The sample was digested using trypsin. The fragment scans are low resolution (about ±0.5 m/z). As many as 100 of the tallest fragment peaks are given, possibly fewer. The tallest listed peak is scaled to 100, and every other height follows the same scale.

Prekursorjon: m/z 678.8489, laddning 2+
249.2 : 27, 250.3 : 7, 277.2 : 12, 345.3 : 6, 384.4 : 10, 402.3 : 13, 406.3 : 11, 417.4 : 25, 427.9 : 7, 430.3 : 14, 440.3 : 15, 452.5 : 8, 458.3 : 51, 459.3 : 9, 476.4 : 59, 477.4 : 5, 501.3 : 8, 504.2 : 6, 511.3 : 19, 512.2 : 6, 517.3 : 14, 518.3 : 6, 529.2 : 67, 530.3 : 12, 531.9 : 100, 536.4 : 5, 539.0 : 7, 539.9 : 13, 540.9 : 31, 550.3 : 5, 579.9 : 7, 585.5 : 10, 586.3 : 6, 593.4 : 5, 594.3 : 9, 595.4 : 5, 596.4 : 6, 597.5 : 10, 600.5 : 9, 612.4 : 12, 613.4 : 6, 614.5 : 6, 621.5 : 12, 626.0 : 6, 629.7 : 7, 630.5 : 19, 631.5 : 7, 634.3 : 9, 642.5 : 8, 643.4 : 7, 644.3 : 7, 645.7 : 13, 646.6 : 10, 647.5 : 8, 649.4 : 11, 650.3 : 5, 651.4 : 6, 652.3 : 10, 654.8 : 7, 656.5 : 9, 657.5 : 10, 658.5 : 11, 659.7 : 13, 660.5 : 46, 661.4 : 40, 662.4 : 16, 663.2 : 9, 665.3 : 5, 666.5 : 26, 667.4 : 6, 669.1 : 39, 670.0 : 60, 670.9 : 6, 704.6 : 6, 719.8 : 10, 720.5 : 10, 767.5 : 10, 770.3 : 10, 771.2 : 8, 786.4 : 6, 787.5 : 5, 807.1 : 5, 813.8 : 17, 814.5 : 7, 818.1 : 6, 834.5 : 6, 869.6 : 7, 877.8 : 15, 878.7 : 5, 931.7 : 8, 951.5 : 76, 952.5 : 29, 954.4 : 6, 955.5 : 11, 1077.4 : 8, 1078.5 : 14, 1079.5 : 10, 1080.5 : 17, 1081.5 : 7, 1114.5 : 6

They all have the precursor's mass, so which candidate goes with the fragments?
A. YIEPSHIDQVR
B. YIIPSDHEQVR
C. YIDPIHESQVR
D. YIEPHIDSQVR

A, namely YIEPSHIDQVR. Matching the b and y ions to the spectrum gives 14 for A, 6 for B, 6 for C and 10 for D.

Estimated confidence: 0.99
Fragment annotation: 249.2: a2; 277.2: b2; 384.4: y6(2+) or y3-H2O; 402.3: y3; 406.3: b3; 476.4: y8(2+); 517.3: y4; 518.3: y4+i; 540.9: y9(2+); 597.5: y10(2+); 630.5: y5; 631.5: y5+i; 670.0: precursor-H2O(2+); 767.5: y6; 951.5: y8; 952.5: y8+i; 955.5: b8; 1080.5: y9; 1081.5: y9+i